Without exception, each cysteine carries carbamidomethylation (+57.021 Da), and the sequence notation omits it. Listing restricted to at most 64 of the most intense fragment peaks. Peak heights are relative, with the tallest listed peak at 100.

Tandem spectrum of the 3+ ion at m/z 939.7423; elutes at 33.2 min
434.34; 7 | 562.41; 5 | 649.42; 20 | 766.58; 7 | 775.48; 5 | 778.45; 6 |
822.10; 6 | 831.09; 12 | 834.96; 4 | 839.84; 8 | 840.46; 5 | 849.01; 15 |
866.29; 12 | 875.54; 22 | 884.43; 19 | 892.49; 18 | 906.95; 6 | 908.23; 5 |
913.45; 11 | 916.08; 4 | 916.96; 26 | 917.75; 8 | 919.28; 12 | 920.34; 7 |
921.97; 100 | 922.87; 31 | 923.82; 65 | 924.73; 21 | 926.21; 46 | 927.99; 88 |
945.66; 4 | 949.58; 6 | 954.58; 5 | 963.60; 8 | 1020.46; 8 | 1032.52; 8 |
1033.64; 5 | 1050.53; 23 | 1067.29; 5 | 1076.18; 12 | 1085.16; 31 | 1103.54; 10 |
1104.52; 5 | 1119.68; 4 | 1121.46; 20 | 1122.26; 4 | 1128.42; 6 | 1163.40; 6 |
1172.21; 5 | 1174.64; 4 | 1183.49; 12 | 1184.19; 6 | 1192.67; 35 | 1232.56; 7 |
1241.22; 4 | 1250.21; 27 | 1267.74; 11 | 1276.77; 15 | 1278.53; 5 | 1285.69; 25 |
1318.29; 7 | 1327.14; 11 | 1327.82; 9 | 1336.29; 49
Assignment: GSQTTTNDSKEESTTEATGNESQDATK
Confidence in the match: 45%
Runners-up: SGQTTTNDSKEESTTEATGNESQDATK, probability 45%
More than one sequence is compatible with the scan.
Peak labels (first sequence):
434.34: y4
562.41: y5
649.42: y6
778.45: y7
834.96: y16++
849.01: b16++
884.43: b17++
892.49: y8 or b9
926.21: b18-H2O++
949.58: y9
1032.52: y10-H2O
1033.64: y10-H2O 13C
1050.53: y10
1076.18: b21-H2O++
1085.16: b21++
1103.54: y11-H2O
1121.46: y11 or y21++
1172.21: y22++
1183.49: b23-H2O++
1192.67: b23++
1232.56: y12-H2O
1250.21: b24++
1276.77: b25-H2O++
1278.53: b12
1285.69: b25++
1327.14: b26-H2O++
1336.29: b26++

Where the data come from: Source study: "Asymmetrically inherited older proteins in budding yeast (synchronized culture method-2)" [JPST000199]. Sample origin: Saccharomyces cerevisiae. The sample: run type: fraction series; material: mother cells; time: one synchronized cell cycle from virgin G1 cells; fraction: 2. Peptides were produced with trypsin as the protease. Analysis was carried out on LTQ Orbitrap. MS2 resolution: low (0.5 m/z tolerance).